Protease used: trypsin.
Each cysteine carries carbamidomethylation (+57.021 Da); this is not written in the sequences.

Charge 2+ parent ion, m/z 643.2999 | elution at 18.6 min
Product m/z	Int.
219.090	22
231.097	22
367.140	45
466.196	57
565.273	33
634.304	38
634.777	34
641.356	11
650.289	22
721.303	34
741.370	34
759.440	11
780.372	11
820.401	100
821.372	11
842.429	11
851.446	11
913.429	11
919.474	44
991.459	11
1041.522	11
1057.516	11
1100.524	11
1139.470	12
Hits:
- DNHVVAAGSMER (prob. 0.90)
Modified residues: none; Precursor error: -2.2 ppm; Matched intensity: 66%; Cleavages seen: 4 of 11; Residues whose order the peaks leave open: D1-H3, A7-R12
Assigned peaks:
y6+: 650.289
y7+: 721.303
y8+: 820.401
y9+: 919.474
b3+: 367.140
b4+: 466.196
b5+: 565.273
p-H2O++: 634.304
p-NH3++: 634.777